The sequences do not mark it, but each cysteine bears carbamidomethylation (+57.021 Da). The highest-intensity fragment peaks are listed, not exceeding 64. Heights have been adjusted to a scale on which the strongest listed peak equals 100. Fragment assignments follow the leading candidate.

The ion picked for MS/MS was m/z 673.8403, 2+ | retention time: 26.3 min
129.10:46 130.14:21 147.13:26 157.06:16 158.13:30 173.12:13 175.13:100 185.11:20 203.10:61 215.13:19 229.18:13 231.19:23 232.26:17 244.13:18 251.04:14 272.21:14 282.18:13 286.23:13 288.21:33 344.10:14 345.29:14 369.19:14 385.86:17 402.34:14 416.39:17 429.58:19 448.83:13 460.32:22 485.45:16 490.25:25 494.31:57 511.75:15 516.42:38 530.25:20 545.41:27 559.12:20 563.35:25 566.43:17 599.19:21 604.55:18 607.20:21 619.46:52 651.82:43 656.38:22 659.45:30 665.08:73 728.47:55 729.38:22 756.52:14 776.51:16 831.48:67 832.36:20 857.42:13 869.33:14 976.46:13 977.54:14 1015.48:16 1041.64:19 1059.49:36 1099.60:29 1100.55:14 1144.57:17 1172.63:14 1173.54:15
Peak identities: y1 = 175.13, y2 = 288.21, y4 = 490.25, y5 = 619.46, y7 = 831.48, y7 2+ = 416.39, y8 2+ = 494.31, y9 2+ = 559.12, b2 = 231.19, b4 = 516.42, b6 = 728.47, b7 = 857.42, b9 = 1059.49, b10 = 1172.63, y1-NH3 = 158.13, y9-NH3 = 1099.60, a2 = 203.10, precursor-H2O 2+ = 665.08, b6 iso1 = 729.38, y7 iso1 = 832.36, y9-NH3 iso1 = 1100.55
Top candidate: MVERPDETTIR (near certain)
Mods: none; Chemical formula: C55H95N17O20S; Calculated mass: 1345.6660 Da; Explained intensity: 50%; Protein's organism: Mycolicibacterium smegmatis; Measured neutral mass: 1345.666 Da; Residues whose order the peaks leave open: M1-V2, P5-D6

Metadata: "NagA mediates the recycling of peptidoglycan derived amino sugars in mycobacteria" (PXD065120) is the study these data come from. Derived from Mycolicibacterium smegmatis. Sample details: material: whole cells; medium: Middlebrook 7H9; time: mid-exponential phase (OD600 0.8); genotype: wild type. Proteins were cut into peptides with trypsin. MS instrument: Orbitrap Fusion. Low-resolution MS/MS; allow 0.5 m/z on fragment masses.